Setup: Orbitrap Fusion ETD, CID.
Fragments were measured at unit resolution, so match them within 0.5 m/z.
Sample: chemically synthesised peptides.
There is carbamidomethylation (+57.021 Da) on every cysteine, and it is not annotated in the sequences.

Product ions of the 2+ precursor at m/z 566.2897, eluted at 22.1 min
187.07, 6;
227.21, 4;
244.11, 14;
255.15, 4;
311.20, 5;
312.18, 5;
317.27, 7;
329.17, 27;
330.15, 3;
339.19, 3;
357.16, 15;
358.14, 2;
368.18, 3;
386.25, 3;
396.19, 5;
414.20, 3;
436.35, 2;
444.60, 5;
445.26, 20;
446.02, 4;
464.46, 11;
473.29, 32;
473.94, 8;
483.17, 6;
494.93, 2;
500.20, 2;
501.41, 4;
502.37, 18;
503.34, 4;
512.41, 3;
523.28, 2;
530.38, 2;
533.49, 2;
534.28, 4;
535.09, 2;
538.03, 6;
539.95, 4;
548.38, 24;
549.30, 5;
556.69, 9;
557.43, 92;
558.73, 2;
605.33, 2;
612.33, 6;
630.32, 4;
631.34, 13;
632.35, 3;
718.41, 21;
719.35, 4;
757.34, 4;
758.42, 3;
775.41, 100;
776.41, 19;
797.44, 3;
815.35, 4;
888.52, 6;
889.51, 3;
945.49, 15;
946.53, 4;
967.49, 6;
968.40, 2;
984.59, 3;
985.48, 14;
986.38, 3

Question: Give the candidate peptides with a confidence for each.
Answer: GEGLGSEGQGIK (very strong)

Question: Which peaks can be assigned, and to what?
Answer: b2 187.07 | b3 244.11 | y3 317.27 | a4 329.17 | b4-H2O 339.19 | b4 357.16 | b4+i 358.14 | a5 386.25 | b5-H2O 396.19 | b5 414.20 | y4 445.26 | y10-H2O^2 464.46 | y10^2 473.29 | b6-H2O 483.17 | y5 502.37 | y5+i 503.34 | parent-H2O^2 557.43 | b7-H2O 612.33 | b7 630.32 | y6 631.34 | y6+i 632.35 | y7 718.41 | y7+i 719.35 | y8-H2O 757.34 | y8 775.41 | y8+i 776.41 | b9-H2O 797.44 | b9 815.35 | y9 888.52 | y9+i 889.51 | y10 945.49 | y10+i 946.53 | b11-H2O 967.49 | b11 985.48 | b11+i 986.38

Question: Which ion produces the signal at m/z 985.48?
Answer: The peak at m/z 985.48 is b11: the first 11 residues (GEGLGSEGQGI), charge 1+.

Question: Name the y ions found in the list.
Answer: y3, y4, y5, y6, y7, y8, y9 and y10.

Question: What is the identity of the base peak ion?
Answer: The annotation at m/z 775.41 is y8, which stands for the last 8 residues (GSEGQGIK), charge 1+.

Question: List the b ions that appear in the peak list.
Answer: b2, b3, b4, b5, b7, b9 and b11.